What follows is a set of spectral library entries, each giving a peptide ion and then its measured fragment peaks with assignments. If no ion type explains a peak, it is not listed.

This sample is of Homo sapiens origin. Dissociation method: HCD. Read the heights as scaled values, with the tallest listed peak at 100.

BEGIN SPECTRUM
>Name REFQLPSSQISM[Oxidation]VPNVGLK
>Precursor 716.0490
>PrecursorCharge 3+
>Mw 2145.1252
627.381	100 (y6)
674.360	96 (b5)
646.366	52 (a5)
129.102	40 (y1-H2O)
1073.539	38 (b9)
561.277	37 (b4)
120.081	29 (immonium F)
960.517	27 (y9)
896.518	23 (y9-CH4SO)
212.103	21 (int(PN))
726.450	20 (y7)
317.218	18 (y3)
235.074	17 (int(SM[Oxidation]))
1045.542	17 (a9)
147.113	17 (y1)
400.182	16 (int(PSSQ))
311.171	16 (int(VPN))
185.092	14 (int(PS))
416.286	13 (y4)
858.446	13 (b7)
101.071	12 (immonium Q)
945.479	12 (b8)
216.098	11 (int(SQ))
130.086	11 (y1-NH3)
368.193	10 (int(PNVG))
873.487	9 (y8)
157.097	9 (int(VG))
927.466	7 (b8-H2O)
271.140	7 (int(NVG))
167.081	7 (int(PS-H2O))
201.123	7 (int(IS))
830.449	7 (a7)
242.150	7 (int(QL))
533.284	7 (a4)
809.487	6 (y8-CH4SO)
173.128	6 (int(IS-CO))
917.483	6 (a8)
102.055	6 (immonium E)
610.359	6 (y6-NH3)
334.142	5 (int(SM[Oxidation]V))
END SPECTRUM
Match confidence: confident

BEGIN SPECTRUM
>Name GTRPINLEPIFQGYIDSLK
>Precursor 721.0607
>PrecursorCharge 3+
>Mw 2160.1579
120.081	100 (immonium F)
881.485	72 (b8)
183.149	68 (int(PI-CO))
129.102	50 (y1-H2O)
639.358	41 (b6)
136.076	38 (immonium Y)
853.491	36 (a8)
211.144	33 (int(PI))
795.425	33 (y7)
102.056	27 (immonium E)
1070.555	26 (y9)
724.448	24 (a7)
752.443	23 (b7)
147.113	20 (y1)
215.139	16 (int(LE-CO))
462.257	16 (y4)
906.458	15 (y8-NH3)
201.124	14 (int(SL))
1280.688	14 (y11)
347.230	13 (y3)
276.134	13 (int(FQ))
101.072	13 (immonium Q)
1063.630	12 (a10)
130.087	12 (y1-NH3)
315.177	11 (b3)
183.114	11 (int(SL-H2O))
575.342	10 (y5)
923.482	9 (y8)
200.140	9 (int(IN-CO))
173.129	9 (int(SL-CO))
1091.630	9 (b10)
228.135	8 (int(IN))
525.315	8 (b5)
376.725	8 (b7(2+))
441.246	7 (b8(2+))
243.133	7 (int(LE))
325.188	7 (int(PIN))
227.102	7 (int(EP))
229.119	7 (int(ID))
738.410	7 (y6)
END SPECTRUM
Match confidence: confident

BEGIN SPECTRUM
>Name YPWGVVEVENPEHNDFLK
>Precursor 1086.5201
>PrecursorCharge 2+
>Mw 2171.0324
999.489	100 (y8)
1569.751	84 (y13)
1470.683	79 (y12)
1242.575	57 (y10)
603.291	57 (b5)
575.297	55 (a5)
440.229	54 (int(PWGV))
1341.648	50 (y11)
1725.841	47 (y15)
1113.535	45 (y9)
233.129	45 (a2)
159.092	42 (immonium W)
773.393	41 (y6)
261.123	41 (b2)
504.224	38 (b4)
702.362	37 (b6)
1004.992	36 (y17(2+))
341.160	35 (int(PWG))
831.402	35 (b7)
1911.931	35 (y16)
636.336	32 (y5)
284.139	30 (int(PW))
447.202	28 (b3)
539.297	25 (int(PWGVV))
956.962	24 (y16(2+) M+1)
407.265	22 (y3)
1668.810	19 (y14)
256.145	19 (int(PW-CO))
1059.524	18 (b9)
863.420	18 (y15(2+))
1224.565	18 (y10-H2O)
1096.506	18 (y9-NH3)
668.340	17 (int(PWGVVE))
883.398	16 (b15(2+))
956.466	16 (y16(2+))
1453.672	16 (y12-NH3)
930.477	16 (b8)
1173.558	16 (b10)
674.368	16 (a6)
1536.719	14 (b13)
1765.787	13 (b15)
522.291	13 (y4)
1708.811	13 (y15-NH3)
260.197	13 (y2)
END SPECTRUM
Match confidence: confident